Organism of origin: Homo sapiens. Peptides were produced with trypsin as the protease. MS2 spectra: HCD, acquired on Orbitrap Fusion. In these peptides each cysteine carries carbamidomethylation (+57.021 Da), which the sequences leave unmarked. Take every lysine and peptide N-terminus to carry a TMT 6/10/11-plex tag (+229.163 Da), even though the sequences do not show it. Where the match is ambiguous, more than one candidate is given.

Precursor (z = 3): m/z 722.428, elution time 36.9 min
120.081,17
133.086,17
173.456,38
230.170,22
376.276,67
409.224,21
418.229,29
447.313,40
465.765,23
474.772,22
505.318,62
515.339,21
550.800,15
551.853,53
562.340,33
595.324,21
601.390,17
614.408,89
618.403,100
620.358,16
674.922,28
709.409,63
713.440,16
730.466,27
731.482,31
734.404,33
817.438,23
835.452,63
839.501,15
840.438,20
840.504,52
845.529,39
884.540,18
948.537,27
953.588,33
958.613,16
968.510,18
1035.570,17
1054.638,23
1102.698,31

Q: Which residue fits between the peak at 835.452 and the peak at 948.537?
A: The gap comes to 113.085. The residue that fits is leucine or isoleucine (L/I), residue mass 113.084.

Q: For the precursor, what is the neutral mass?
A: Taking the proton mass 1.00728 off the m/z and then multiplying by 3 gives 2164.262 Da.

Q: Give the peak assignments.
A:
- 230.170: intact tag
- 376.276: y1
- 505.318: y2
- 618.403: y3
- 620.358: b3
- 731.482: y4
- 734.404: b4
- 817.438: b5-18
- 835.452: b5
- 845.529: y5
- 948.537: b6
- 958.613: y6
- 1035.570: b7

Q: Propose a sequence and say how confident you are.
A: NYLNTLSTALNILEK, 99%

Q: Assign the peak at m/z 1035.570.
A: m/z 1035.570 represents b7, namely the first 7 residues (NYLNTLS), charge 1+.

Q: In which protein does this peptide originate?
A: E3 ubiquitin-protein ligase RNF31 (RNF31, Q96EP0), residues 67 to 81.

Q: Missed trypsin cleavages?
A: No site was missed.